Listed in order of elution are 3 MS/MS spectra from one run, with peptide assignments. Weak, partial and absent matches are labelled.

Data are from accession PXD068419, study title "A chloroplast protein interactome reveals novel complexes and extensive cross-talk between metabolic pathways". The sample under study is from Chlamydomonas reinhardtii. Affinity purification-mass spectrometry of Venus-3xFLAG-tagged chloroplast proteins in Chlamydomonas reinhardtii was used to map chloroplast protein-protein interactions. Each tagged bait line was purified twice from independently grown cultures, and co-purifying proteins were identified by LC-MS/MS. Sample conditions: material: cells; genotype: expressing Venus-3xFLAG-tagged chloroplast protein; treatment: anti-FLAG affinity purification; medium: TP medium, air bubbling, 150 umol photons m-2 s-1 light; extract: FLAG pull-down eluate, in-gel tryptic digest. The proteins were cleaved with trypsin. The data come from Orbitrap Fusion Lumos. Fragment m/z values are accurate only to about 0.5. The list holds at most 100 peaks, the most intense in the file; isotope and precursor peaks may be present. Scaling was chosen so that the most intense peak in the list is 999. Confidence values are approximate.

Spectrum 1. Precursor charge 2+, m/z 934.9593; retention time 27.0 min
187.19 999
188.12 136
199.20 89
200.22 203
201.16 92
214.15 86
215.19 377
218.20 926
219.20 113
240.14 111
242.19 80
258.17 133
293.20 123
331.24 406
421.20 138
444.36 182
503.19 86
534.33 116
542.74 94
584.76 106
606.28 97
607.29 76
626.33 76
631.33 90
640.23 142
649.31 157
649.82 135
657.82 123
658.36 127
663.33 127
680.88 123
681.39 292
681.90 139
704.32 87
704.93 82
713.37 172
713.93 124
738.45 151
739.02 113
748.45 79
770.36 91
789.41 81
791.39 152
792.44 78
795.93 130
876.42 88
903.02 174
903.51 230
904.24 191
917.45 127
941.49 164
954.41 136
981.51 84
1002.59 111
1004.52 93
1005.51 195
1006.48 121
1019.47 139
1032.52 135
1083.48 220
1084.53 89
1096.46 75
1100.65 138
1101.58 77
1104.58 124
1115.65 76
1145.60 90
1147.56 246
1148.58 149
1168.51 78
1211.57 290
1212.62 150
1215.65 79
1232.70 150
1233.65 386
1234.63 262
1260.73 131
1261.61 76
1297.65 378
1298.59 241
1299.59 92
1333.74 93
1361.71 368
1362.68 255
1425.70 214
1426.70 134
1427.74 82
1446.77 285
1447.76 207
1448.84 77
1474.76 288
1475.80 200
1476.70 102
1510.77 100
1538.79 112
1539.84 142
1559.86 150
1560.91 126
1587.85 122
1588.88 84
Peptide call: no peptide assigned
Precursor neutral mass: 1867.904 Da

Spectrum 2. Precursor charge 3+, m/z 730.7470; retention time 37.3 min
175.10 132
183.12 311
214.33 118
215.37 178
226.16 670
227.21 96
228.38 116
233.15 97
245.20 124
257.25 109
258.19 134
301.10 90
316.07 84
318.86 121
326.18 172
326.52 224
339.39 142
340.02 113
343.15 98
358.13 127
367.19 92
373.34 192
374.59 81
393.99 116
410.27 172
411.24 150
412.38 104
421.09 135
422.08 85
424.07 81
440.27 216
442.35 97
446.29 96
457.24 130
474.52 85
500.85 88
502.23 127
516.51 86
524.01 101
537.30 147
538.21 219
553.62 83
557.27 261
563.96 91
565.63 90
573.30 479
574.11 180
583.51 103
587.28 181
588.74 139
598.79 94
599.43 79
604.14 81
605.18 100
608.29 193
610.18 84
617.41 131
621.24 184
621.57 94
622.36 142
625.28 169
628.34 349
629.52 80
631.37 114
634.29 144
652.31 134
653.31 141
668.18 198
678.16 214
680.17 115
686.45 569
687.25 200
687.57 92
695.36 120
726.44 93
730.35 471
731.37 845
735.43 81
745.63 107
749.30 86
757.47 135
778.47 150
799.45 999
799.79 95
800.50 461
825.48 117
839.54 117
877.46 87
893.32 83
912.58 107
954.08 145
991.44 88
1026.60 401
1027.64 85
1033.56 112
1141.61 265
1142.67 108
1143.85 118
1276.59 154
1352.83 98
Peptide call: FAPQLAPNPLDNLLLAEVVR - almost certain
Calculated monoisotopic mass: 2189.2208 Da
Error: -0.8 ppm
Matched intensity: 27%
Bonds covered: 12 of 19
Source protein: Phosphatidic acid phosphatase type 2/haloperoxidase domain-containing protein (CHLRE_13g585550v5, A0A2K3D0P7)
Precursor neutral mass: 2189.219 Da
Annotation: 175.10 y1 | 316.07 b3 | 373.34 y3 | 502.23 y4 | 557.27 b5 | 573.30 y5 | 574.11 y5 iso1 | 628.34 b6 | 629.52 b6 iso1 | 686.45 y6 | 687.25 y6 iso1 | 799.45 y7 | 912.58 y8 | 1026.60 y9 | 1027.64 y9 iso1 | 1141.61 y10 | 1142.67 y10 iso1

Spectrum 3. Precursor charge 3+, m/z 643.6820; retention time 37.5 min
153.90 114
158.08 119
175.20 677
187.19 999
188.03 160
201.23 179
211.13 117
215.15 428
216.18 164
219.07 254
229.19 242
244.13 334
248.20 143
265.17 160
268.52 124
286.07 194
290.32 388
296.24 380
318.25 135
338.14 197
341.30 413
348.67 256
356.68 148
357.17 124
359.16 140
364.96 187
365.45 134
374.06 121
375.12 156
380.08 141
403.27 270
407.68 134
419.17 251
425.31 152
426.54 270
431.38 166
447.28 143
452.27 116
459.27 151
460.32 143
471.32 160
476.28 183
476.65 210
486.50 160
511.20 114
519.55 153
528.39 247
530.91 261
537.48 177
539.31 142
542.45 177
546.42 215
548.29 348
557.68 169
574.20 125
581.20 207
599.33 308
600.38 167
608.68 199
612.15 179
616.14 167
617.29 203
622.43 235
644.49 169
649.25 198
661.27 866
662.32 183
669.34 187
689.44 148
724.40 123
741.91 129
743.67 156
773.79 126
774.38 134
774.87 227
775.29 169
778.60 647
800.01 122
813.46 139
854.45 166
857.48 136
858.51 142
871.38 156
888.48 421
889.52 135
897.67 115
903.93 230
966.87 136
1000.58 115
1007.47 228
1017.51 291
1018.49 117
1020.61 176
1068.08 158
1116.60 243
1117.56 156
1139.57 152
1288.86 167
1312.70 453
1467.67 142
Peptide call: TLAFALPVVENLLEEDR - almost certain
Calculated monoisotopic mass: 1928.0255 Da
Error: -0.7 ppm
Matched intensity: 33%
Bonds covered: 12 of 16
Source protein: RNA helicase (CHLRE_17g727700v5, A0A2K3CQR4)
Precursor neutral mass: 1928.024 Da
Annotation: 158.08 y1-NH3 | 175.20 y1 | 187.19 a2 | 215.15 b2 | 290.32 y2 | 419.17 y3 | 476.28 a5 | 548.29 y4 | 599.33 b6-H2O or y10-H2O²⁺ | 608.68 y10²⁺ | 661.27 y5 | 662.32 y5 iso1 | 774.38 y6 | 813.46 b8 or y14-H2O²⁺ | 888.48 y7 | 889.52 y7 iso1 | 1017.51 y8 | 1018.49 y8 iso1 | 1116.60 y9 | 1117.56 y9 iso1 | 1312.70 y11